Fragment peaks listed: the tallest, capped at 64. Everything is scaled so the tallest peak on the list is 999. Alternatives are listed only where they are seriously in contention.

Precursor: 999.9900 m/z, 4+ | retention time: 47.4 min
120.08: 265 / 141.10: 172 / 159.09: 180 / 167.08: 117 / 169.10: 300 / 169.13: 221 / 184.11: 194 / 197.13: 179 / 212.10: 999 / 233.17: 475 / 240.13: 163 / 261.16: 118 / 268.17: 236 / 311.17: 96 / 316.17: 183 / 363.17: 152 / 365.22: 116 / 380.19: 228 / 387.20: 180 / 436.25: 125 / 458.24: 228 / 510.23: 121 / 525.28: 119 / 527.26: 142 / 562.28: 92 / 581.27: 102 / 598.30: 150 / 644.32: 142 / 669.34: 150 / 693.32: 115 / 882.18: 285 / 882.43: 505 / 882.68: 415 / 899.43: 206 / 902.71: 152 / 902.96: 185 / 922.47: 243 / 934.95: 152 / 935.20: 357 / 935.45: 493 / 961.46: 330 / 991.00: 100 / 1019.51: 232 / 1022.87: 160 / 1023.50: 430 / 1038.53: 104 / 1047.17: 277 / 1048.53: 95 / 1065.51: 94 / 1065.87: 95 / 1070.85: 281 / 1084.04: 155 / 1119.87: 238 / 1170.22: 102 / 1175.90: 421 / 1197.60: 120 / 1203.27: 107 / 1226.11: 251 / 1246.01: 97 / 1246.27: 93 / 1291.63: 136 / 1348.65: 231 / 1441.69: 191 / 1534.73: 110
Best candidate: FIPNPAFAAWWNMGNLEGHGGPLSQQQINKMAQMGR [confident, 99%]
Mods: none; Error: +4.4 ppm; Share of listed intensity explained: 70%; Bond coverage: 18 of 35; Measured neutral mass: 3995.931 Da
Peak labels: 120.08 Imm-F | 141.10 internal PA-CO | 159.09 Imm-W | 169.10 internal PA | 184.11 internal PN-CO | 212.10 internal PN | 233.17 a2 | 261.16 b2 | 268.17 internal GPL | 316.17 internal PAF | 380.19 internal PNPA | 387.20 internal PAFA | 458.24 internal PAFAA | 527.26 internal PNPAF | 562.28 y5 | 598.30 internal PNPAFA | 644.32 y11-NH3++ | 693.32 y6 | 899.43 y25+++ | 922.47 y17++ | 934.95 y34++++ | 935.20 y34++++ 13C | 935.45 y8 | 961.46 y26+++ | 991.00 y18++ | 1019.51 y19++ | 1023.50 y27+++ | 1047.17 y28+++ | 1070.85 y29+++ | 1084.04 y20++ | 1119.87 y30+++ | 1175.90 y32+++ | 1197.60 y22++ | 1226.11 y23++ | 1246.27 y34+++ | 1291.63 y24++ | 1348.65 y25++ | 1441.69 y26++ | 1534.73 y27++

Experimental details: The material is from Akkermansia muciniphila ATCC BAA-835. Sample details: strain: MucT (ATCC BAA-835); material: cells; medium: basal medium; treatment: vehicle control; time: 12 h. Peptides were produced with trypsin as the protease. The peptide ions were fragmented by HCD; the mass spectrometer was Orbitrap Exploris 480.